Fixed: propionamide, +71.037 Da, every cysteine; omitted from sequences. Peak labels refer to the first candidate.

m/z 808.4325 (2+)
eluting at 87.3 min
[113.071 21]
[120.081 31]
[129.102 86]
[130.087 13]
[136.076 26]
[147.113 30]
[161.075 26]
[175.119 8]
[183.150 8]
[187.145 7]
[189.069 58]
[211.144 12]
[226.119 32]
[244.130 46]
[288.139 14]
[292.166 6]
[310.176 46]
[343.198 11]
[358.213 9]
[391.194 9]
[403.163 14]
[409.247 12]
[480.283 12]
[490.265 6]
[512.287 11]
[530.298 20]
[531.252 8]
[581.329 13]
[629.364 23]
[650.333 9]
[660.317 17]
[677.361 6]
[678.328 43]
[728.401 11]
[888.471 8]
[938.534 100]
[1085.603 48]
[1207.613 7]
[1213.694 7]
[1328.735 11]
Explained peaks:
| m/z | ion |
|---|---|
| 120.081 | immonium F |
| 129.102 | y1-H2O |
| 130.087 | y1-NH3 |
| 136.076 | immonium Y |
| 147.113 | y1 |
| 161.075 | a2 |
| 183.150 | internal PL-CO |
| 189.069 | b2 |
| 211.144 | internal PL |
| 244.130 | internal DK |
| 288.139 | b3 |
| 292.166 | y2-H2O |
| 310.176 | y2 |
| 343.198 | internal VDK |
| 358.213 | internal FPL |
| 403.163 | b4 |
| 409.247 | y3 |
| 480.283 | y4 |
| 490.265 | internal VDKF |
| 530.298 | internal PLFTA |
| 531.252 | b5 |
| 581.329 | y5 |
| 629.364 | internal PLFTAV |
| 650.333 | a6 |
| 660.317 | b6-H2O |
| 678.328 | b6 |
| 728.401 | y6 |
| 888.471 | b8 |
| 938.534 | y8 |
| 1085.603 | y9 |
| 1207.613 | b11 |
| 1213.694 | y10 |
| 1328.735 | y11 |
Shortlist: {"GMVDKFPLFTAVYK": 0.99}
Modifications: none
Theoretical neutral mass: 1614.8480 Da
Error: +1.5 ppm
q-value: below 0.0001
Source protein: Glycerol-3-phosphate dehydrogenase [NAD(+)], cytoplasmic (GPD1, Q5EA88)
Location: 314-327
Species: Bos taurus
Neutral mass: 1614.850 Da
Order taken from the database: G1-M2, P7-L8

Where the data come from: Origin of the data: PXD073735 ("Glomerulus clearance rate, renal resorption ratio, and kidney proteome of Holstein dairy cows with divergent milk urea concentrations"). The biological source of the sample is Bos taurus. The sample: strain: German Holstein; material: kidney cortex and medulla; medium: total mixed ration, 15% crude protein. Proteolytic enzyme: trypsin. Instrument for these spectra: Q Exactive HF.